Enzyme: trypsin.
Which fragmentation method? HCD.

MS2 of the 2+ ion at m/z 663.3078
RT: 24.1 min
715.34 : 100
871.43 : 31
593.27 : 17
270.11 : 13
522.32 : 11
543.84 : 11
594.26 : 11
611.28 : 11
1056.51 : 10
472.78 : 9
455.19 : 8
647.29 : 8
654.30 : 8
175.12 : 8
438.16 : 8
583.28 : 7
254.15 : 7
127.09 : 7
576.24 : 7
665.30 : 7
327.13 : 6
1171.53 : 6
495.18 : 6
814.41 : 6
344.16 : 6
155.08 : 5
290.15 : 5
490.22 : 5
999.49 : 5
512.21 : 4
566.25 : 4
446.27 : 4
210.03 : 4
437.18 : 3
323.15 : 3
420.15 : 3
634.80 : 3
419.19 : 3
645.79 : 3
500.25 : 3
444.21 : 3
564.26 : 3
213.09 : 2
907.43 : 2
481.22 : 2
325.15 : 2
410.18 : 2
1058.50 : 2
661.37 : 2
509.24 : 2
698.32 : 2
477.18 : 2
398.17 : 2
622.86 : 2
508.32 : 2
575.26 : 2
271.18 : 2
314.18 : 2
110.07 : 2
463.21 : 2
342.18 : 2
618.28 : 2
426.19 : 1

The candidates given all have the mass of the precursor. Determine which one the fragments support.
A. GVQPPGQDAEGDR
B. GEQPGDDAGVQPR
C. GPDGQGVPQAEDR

Answer: C
Number of matched b and y ions: 3 for A, 3 for B and 20 for C.

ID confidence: almost certain
Peak annotations: 127.09 is a2+ | 155.08 is b2+ | 175.12 is y1+ | 213.09 is int. PD | 254.15 is int. GVP | 270.11 is b3+ | 290.15 is y2+ | 327.13 is b4+ | 342.18 is int. GQGV | 398.17 is int. PDGQ | 419.19 is y3+ | 437.18 is b5-H2O+ | 438.16 is b5-NH3+ | 455.19 is b5+ | 490.22 is y4+ | 495.18 is b6-NH3+ | 500.25 is y9++ | 512.21 is b6+ | 583.28 is a7+ | 593.27 is b7-H2O+ | 611.28 is b7+ | 618.28 is y5+ | 634.80 is y12++ | 654.30 is precursor-H2O++ | 698.32 is y6-NH3+ | 715.34 is y6+ | 814.41 is y7+ | 871.43 is y8+ | 907.43 is b10+ | 999.49 is y9+ | 1056.51 is y10+ | 1171.53 is y11+